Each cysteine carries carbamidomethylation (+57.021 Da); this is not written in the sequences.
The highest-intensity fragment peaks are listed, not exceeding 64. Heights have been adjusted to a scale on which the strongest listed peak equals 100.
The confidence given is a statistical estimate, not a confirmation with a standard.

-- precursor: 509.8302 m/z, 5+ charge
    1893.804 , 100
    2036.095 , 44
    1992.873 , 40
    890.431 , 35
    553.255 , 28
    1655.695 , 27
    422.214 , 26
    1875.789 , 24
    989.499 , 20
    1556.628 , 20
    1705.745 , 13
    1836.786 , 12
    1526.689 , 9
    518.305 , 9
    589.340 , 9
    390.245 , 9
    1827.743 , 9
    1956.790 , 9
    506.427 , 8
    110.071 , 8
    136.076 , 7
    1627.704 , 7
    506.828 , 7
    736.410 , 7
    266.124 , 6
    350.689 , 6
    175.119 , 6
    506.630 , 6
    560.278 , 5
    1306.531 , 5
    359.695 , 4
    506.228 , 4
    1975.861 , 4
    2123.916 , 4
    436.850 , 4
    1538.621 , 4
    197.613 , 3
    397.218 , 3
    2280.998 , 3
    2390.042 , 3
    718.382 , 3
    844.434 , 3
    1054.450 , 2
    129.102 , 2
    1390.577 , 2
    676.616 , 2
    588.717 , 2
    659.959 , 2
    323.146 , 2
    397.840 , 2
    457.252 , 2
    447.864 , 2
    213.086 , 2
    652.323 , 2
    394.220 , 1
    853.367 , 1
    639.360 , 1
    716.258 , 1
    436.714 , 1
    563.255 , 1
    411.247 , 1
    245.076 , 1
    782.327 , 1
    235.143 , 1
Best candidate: HQGVMVGMGQKDSYVGDEAQSKR with a calcium ion in place of two protons (+37.947 Da); the site is not settled
Match probability: 0.90
Observed mass: 2544.115 Da
Ions assigned: 175.119 -> y1, 390.245 -> y3, 518.305 -> y4, 589.340 -> y5, 718.382 -> y6, 359.695 -> y6++, 890.431 -> y8, 989.499 -> y9, 1705.745 -> y15, 853.367 -> y15++, 1836.786 -> y16, 1893.804 -> y17, 1992.873 -> y18, 2123.916 -> y19, 266.124 -> b2, 323.146 -> b3, 422.214 -> b4, 553.255 -> b5, 652.323 -> b6, 1306.531 -> b12, 1556.628 -> b14, 1655.695 -> b15, 1827.743 -> b17, 1956.790 -> b18, 676.616 -> b19+++, 350.689 -> y6-H2O++, 436.714 -> y8-H2O++, 1875.789 -> y17-H2O, 1975.861 -> y18-NH3, 2390.042 -> y22-H2O, 1538.621 -> b14-H2O, 394.220 -> a4, 1627.704 -> a15, 506.228 -> precursor-H2O^5, 506.427 -> precursor-NH3^5, 245.076 -> int DE, 110.071 -> imm H, 136.076 -> imm Y, 506.630 -> precursor-NH3^5 13C, 506.828 -> precursor-NH3^5 13C2

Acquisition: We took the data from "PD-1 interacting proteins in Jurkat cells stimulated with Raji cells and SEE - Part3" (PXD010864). This one is from Homo sapiens. Recorded for this sample: strain: Jurkat T cells with Raji B cells; material: cell lysate; extract: Strep-Tactin affinity purification of PD-1 complexes. The enzyme used for digestion was trypsin. The mass spectrometer used for acquisition was Orbitrap Fusion Lumos. Multiply charged fragments may be listed at their singly charged m/z, since the data were charge-deconvoluted.